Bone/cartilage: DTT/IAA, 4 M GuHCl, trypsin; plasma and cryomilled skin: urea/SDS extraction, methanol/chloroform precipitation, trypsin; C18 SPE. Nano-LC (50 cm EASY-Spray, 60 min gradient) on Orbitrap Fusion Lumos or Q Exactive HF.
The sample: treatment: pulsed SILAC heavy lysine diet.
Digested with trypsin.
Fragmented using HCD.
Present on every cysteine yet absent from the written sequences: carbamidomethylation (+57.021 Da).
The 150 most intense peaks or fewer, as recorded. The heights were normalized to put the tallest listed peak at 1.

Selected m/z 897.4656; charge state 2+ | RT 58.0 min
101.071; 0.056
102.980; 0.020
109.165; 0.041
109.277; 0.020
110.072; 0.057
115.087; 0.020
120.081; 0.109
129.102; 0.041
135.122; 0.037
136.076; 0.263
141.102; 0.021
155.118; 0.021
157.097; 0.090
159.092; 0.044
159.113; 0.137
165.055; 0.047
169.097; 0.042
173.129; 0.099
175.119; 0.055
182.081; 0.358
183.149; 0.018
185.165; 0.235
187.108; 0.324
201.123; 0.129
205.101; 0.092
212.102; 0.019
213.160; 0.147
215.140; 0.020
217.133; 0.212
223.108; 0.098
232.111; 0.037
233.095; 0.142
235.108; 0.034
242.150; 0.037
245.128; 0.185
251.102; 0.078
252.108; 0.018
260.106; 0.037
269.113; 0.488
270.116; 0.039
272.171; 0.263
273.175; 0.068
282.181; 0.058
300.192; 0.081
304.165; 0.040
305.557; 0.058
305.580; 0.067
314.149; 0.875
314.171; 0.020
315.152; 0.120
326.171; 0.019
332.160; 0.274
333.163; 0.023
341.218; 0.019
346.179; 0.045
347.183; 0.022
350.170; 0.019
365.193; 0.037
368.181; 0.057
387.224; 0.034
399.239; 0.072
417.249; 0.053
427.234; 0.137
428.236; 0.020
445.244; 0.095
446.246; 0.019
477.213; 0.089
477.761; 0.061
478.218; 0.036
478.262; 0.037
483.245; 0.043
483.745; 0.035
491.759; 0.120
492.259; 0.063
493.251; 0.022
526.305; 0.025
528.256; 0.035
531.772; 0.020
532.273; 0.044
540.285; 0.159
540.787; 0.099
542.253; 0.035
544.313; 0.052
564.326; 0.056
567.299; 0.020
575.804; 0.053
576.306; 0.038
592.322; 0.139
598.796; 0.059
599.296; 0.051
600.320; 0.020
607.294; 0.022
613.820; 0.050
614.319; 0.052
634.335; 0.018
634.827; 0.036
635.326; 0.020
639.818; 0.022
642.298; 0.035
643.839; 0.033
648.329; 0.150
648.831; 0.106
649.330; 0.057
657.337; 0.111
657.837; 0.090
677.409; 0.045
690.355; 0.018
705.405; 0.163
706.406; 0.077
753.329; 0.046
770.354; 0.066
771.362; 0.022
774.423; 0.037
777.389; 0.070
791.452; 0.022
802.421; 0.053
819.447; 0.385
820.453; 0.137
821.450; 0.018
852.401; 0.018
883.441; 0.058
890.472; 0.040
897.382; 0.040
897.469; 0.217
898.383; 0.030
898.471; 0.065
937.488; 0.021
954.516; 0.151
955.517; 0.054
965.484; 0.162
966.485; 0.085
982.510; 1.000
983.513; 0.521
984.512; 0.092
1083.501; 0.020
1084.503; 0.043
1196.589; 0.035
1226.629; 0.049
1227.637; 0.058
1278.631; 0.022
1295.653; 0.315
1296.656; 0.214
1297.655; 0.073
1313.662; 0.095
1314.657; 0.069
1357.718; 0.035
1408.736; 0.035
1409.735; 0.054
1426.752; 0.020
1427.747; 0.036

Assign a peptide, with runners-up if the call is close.
VIQNHLNYPFSIVSY
Probability correct: 99%

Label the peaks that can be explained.
982.510  b_8
314.149  PFS-H2O internal
983.513  b_8+i
269.113  y_2
819.447  b_7
182.081  y_1
187.108  VS internal
1295.653  b_11-H2O
332.160  PFS internal
136.076  Imm-Y
185.165  a_2
897.469  prec²⁺
1296.656  b_11-H2O+i
217.133  PF-CO internal
245.128  PF internal
705.405  b_6
965.484  b_8-NH3
540.285  b_9²⁺
954.516  a_8
648.329  b_11-H2O²⁺
213.160  b_2
592.322  b_5
820.453  b_7+i
159.113  VS-CO internal
201.123  SI internal
491.759  b_8²⁺
315.152  PFS-H2O internal+i
657.337  b_11²⁺
120.081  Imm-F
648.831  b_11-H2O²⁺+i
173.129  SI-CO internal
540.787  b_9²⁺+i
445.244  PFSI internal
1313.662  b_11
984.512  b_8+2i
657.837  b_11²⁺+i
966.485  b_8-NH3+i
300.192  SIV internal
251.102  y_2-H2O
706.406  b_6+i
1297.655  b_11-H2O+2i
1314.657  b_11+i
492.259  b_8²⁺+i
282.181  SIV-H2O internal
1227.637  b_10+i
368.181  y_3
649.330  b_11-H2O²⁺+2i
110.072  Imm-H
101.071  Imm-Q
564.326  a_5
955.517  a_8+i
1409.735  b_12-H2O+i
802.421  b_7-NH3
544.313  PFSIV internal
614.319  b_10²⁺+i
613.820  b_10²⁺
1226.629  b_10
677.409  a_6
483.245  b_8-NH3²⁺
169.097  VS-H2O internal
270.116  y_2+i
242.150  IQ internal
365.193  NHL internal
483.745  b_8-NH3²⁺+i
528.256  HLNY internal
1408.736  b_12-H2O
235.108  FS internal
387.224  SIVS internal
333.163  PFS internal+i
791.452  a_7
493.251  IQNH internal
1426.752  b_12
531.772  b_9-NH3²⁺
446.246  PFSI internal+i
341.218  b_3
350.170  y_3-H2O
821.450  b_7+2i
252.108  NH internal

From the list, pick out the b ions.
b2, b3, b5, b6, b7, b8, b9, b10, b11 and b12.